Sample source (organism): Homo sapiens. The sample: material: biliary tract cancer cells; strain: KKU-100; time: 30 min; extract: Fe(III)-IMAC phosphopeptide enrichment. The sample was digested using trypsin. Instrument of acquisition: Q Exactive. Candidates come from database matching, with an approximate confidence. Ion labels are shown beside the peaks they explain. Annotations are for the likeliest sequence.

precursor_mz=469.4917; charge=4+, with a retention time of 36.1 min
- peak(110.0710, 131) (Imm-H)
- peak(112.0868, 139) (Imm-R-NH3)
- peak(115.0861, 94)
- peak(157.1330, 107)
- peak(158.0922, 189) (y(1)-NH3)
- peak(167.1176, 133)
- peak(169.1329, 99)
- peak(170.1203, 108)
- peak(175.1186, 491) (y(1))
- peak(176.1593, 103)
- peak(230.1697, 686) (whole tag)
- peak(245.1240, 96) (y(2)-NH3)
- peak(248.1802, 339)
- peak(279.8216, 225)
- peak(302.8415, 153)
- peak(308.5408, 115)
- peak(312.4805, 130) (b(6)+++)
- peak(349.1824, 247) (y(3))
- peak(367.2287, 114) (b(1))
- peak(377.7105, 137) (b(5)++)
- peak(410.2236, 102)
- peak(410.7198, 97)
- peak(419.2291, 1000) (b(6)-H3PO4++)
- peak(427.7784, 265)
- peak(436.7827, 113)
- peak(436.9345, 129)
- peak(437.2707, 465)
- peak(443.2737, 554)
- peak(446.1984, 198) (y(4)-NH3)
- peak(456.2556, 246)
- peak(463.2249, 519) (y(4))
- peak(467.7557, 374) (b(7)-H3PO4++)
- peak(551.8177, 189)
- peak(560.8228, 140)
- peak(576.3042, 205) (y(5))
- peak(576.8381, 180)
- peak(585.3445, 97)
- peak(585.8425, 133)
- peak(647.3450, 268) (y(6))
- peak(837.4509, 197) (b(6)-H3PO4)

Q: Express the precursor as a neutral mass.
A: A neutral mass of 1873.938 Da follows from (m/z − 1.00728) × 4.

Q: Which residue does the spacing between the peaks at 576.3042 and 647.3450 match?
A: The match is alanine (A): gap 71.0408, residue mass 71.0371.

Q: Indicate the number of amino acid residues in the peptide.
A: 15 residues.

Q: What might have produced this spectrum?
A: (tmt)-HSGSRT(ph)PPVALNSSR - highly likely